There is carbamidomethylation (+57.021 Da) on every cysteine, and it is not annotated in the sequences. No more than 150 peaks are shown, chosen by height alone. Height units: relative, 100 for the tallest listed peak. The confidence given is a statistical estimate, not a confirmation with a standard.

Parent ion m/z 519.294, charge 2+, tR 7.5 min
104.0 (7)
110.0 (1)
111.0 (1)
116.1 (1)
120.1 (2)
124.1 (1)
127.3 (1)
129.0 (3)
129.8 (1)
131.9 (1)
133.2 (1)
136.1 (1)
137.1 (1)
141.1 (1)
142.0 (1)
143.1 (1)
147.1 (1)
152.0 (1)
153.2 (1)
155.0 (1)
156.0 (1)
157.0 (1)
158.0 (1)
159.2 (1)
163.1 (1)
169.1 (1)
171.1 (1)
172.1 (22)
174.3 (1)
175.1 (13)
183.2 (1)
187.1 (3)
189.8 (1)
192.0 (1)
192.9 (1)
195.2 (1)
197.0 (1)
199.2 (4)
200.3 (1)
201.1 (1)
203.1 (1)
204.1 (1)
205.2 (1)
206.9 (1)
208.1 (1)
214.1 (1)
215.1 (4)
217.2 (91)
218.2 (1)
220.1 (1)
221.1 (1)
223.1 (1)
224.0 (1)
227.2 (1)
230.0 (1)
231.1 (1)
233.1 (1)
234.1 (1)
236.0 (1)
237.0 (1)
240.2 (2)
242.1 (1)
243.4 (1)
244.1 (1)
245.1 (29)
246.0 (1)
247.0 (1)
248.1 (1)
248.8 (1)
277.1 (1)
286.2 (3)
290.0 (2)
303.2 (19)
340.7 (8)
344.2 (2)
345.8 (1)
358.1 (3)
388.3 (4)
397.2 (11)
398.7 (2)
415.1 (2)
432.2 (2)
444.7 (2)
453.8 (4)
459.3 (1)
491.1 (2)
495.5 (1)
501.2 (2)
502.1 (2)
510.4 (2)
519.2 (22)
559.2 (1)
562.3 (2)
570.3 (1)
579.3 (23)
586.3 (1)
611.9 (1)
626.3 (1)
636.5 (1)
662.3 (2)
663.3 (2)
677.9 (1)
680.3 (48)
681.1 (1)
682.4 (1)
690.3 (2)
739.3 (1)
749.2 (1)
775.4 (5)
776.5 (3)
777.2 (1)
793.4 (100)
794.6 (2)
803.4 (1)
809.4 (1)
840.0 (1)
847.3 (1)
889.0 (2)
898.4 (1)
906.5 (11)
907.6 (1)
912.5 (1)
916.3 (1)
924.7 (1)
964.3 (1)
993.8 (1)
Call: MILTFEKR
Confidence: high
Other possibilities: none
Formula: C47H80N12O12S; Monoisotopic mass: 1036.5739 Da; Matched intensity: 73%; Bond coverage: 7 of 7; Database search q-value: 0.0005; Neutral mass: 1036.573 Da; Residues the ladder does not order: none
Peak assignments:
- 175.1: y1
- 217.2: a2
- 245.1: b2
- 286.2: y2-NH3
- 303.2: y2
- 340.7: y5 2+
- 358.1: b3
- 388.3: y6-H2O 2+
- 397.2: y6 2+
- 432.2: y3
- 453.8: y7 2+
- 562.3: y4-NH3
- 579.3: y4
- 662.3: y5-H2O
- 680.3: y5
- 775.4: y6-H2O
- 793.4: y6
- 906.5: y7
- 907.6: y7 iso1

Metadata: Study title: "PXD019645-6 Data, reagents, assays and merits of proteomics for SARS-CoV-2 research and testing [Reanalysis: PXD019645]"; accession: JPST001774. Proteins were proteolysed with trypsin. Data were collected on Orbitrap Fusion Lumos. Fragment masses are of low resolution, good to about 0.5 m/z.